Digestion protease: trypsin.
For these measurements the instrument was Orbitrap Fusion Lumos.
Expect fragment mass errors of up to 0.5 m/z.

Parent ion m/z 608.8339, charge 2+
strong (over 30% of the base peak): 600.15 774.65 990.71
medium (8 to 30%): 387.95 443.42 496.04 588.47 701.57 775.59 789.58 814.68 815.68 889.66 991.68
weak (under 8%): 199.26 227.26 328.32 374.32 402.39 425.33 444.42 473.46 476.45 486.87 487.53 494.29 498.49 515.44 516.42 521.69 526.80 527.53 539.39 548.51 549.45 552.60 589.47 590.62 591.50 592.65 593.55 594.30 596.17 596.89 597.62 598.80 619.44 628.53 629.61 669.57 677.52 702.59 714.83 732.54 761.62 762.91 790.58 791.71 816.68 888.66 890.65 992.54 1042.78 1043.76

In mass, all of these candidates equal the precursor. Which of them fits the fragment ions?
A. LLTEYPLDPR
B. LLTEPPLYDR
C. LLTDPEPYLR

Pick C, LLTDPEPYLR.

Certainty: confident
Peak annotations: [(328.32, "b3"), (387.95, "y6++"), (425.33, "b4-H2O"), (443.42, "b4"), (444.42, "b4 isotope"), (496.04, "y8++"), (548.51, "y4"), (549.45, "y4 isotope"), (600.15, "p-H2O++"), (669.57, "b6"), (677.52, "y5"), (774.65, "y6"), (775.59, "y6 isotope"), (889.66, "y7"), (890.65, "y7 isotope"), (990.71, "y8"), (991.68, "y8 isotope"), (1042.78, "b9"), (1043.76, "b9 isotope")]